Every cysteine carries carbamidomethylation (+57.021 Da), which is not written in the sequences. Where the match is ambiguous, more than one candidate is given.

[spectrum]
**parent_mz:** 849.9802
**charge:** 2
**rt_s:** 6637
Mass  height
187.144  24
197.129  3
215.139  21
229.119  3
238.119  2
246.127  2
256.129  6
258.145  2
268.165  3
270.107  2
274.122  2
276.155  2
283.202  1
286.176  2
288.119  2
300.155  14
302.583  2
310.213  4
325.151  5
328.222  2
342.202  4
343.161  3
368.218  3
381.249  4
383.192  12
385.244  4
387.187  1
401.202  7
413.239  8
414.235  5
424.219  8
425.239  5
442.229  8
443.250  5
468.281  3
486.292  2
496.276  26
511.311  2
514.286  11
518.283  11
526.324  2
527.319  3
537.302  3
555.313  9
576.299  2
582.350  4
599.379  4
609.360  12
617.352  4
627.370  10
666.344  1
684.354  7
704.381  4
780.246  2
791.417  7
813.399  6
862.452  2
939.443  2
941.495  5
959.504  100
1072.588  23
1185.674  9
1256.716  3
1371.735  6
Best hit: TLLDALIPASSVLEEK
Probability: 99%
Other candidates: n/a
Modified residues: none; Chemical formula: C76H131N17O26; Calculated monoisotopic mass: 1697.9451 Da; Share of listed intensity explained: 79%; Bond coverage: 12 of 15; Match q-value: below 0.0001; Protein: 3,4-dihydroxy-2-butanone kinase (KK1_037447, A0A151RFB9); Position in protein: 506-521; Neutral mass: 1697.946 Da
Fragment matches: 276.155 = y2 | 518.283 = y4 | 617.352 = y5 | 704.381 = y6 | 791.417 = y7 | 862.452 = y8 | 959.504 = y9 | 1072.588 = y10 | 1185.674 = y11 | 1256.716 = y12 | 1371.735 = y13 | 215.139 = b2 | 328.222 = b3 | 443.250 = b4 | 514.286 = b5 | 627.370 = b6 | 258.145 = y2-H2O | 387.187 = y3-H2O | 941.495 = y9-H2O | 197.129 = b2-H2O | 310.213 = b3-H2O | 425.239 = b4-H2O | 496.276 = b5-H2O | 609.360 = b6-H2O | 187.144 = a2 | 486.292 = a5 | 599.379 = a6 | 229.119 = int. LD | 238.119 = int. PAS-H2O | 256.129 = int. PAS | 300.155 = int. LDA | 342.202 = int. LLD | 343.161 = int. PASS | 413.239 = int. LLDA | 442.229 = int. PASSV | 555.313 = int. PASSVL

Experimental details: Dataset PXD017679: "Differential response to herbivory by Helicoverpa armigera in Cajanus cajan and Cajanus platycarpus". This sample is of Cajanus cajan origin. Sample details: material: leaf. Proteolytic enzyme: trypsin. Spectrometer: Q Exactive HF.